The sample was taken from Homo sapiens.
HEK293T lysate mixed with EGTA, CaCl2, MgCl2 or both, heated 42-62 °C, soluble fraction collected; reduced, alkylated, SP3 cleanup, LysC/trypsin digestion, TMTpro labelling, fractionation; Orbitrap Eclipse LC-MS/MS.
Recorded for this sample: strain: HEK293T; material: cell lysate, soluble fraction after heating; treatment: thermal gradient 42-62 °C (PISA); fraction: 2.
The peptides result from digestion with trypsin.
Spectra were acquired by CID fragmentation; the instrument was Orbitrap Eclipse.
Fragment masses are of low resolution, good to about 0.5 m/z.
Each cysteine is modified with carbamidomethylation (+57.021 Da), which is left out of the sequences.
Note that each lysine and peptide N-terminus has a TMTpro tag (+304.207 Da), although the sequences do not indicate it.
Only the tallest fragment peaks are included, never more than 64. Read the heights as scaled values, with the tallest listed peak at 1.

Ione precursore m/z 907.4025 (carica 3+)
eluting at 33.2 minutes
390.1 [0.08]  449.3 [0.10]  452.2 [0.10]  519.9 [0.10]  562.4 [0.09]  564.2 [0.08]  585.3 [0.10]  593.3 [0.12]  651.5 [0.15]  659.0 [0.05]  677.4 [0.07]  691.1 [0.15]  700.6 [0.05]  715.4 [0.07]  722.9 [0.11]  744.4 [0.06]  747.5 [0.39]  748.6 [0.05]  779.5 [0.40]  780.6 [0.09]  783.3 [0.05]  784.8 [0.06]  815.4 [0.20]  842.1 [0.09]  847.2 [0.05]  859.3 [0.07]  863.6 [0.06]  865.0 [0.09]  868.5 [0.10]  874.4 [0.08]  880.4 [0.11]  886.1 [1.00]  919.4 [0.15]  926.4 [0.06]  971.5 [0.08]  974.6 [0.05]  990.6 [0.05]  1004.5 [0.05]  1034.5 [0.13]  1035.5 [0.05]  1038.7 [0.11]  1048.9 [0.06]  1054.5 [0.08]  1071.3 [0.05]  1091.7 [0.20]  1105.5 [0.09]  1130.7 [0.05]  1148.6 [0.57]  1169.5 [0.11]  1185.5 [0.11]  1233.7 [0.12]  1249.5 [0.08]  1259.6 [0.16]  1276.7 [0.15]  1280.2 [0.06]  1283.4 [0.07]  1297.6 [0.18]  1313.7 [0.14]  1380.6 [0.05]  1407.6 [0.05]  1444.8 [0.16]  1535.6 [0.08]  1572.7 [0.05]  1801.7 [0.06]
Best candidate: M[Oxidation]QAQMQM[Oxidation]QMQGGDGDGGALGHHV (0.50) or M[Oxidation]QAQM[Oxidation]QMQMQGGDGDGGALGHHV (0.45)
The doubt is over which residue is modified.
Source protein: Septin-2 (SEPTIN2, Q15019)
Location: 339-361
Species: Homo sapiens
Precursor neutral mass: 2719.186 Da
Assignments for the first candidate:
449.3,y(4)+
452.2,b(1)+
519.9,b(6)++
562.4,y(5)+
593.3,b(7)++
651.5,b(3)+
691.1,y(20)+++
722.9,b(9)++
747.5,y(8)+
748.6,y(8)+ iso1
779.5,b(4)+
780.6,b(4)+ iso1
815.4,b(11)++
842.1,y(17)++
868.5,b(22)+++
919.4,y(10)+
971.5,y(19)++
1034.5,y(11)+
1038.7,b(6)+
1091.7,y(12)+
1130.7,y(13)-H2O+
1148.6,y(13)+
1185.5,b(7)+
1233.7,b(21)++
1259.6,y(14)-NH3+
1276.7,y(14)+
1313.7,b(8)+
1407.6,y(15)+
1444.8,b(9)+
1572.7,b(10)+
1801.7,b(13)+